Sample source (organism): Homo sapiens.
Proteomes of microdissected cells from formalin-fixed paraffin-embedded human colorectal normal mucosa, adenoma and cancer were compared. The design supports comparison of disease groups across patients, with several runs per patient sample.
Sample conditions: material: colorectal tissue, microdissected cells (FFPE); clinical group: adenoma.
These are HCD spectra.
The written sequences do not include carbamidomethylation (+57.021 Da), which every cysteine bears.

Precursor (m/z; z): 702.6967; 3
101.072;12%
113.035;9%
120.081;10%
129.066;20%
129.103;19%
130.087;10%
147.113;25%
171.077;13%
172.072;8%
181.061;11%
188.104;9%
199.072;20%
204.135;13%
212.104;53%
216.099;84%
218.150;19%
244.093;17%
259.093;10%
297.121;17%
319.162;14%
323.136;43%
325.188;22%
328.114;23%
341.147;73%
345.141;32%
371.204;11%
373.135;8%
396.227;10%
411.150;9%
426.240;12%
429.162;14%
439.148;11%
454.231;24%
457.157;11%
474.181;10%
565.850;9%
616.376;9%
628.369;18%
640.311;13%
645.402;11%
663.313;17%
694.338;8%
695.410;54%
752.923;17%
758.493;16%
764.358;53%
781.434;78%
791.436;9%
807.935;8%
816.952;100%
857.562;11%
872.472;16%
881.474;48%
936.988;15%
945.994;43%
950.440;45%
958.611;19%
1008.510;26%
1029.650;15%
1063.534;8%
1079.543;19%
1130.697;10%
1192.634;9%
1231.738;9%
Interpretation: TNEEAGDGTTTATVLARSIAK (confident)
Modifications: none
Chemical formula: C86H148N26O35
Calculated monoisotopic mass: 2105.0600 Da
Precursor mass error: +3.9 ppm
Matched intensity: 57%
Backbone bonds with an ion: 15 of 20
Organism: Homo sapiens
Neutral mass: 2105.068 Da
Residues whose order the peaks leave open: T1-N2, G8-T9, A16-I19
Fragment annotation: 101.072 [int(AG-CO)] | 129.066 [int(AG)] | 129.103 [y(1)-H2O] | 130.087 [y(1)-NH3] | 147.113 [y(1)] | 188.104 [a(2)] | 199.072 [b(2)-NH3] | 216.099 [b(2)] | 218.150 [y(2)] | 244.093 [int(NE)] | 259.093 [int(EE)] | 328.114 [b(3)-NH3] | 345.141 [b(3)] | 373.135 [int(NEE)] | 457.157 [b(4)-NH3] | 474.181 [b(4)] | 565.850 [y(11) 2+] | 616.376 [y(12) 2+] | 645.402 [y(6)] | 695.410 [y(14) 2+] | 752.923 [y(15) 2+] | 758.493 [y(7)] | 781.434 [y(16) 2+] | 816.952 [y(17) 2+] | 857.562 [y(8)] | 872.472 [y(18)-H2O 2+] | 881.474 [y(18) 2+] | 936.988 [y(19)-H2O 2+] | 945.994 [y(19) 2+] | 958.611 [y(9)] | 1029.650 [y(10)] | 1130.697 [y(11)] | 1231.738 [y(12)]
Further peaks fit a co-eluting peptide: PNLASEYPIVDGK/2 at m/z 701.87, with 204.135 [y(2)] | 212.104 [b(2)] | 319.162 [y(3)] | 325.188 [b(3)] | 396.227 [b(4)] | 628.369 [y(6)] | 791.436 [y(7)]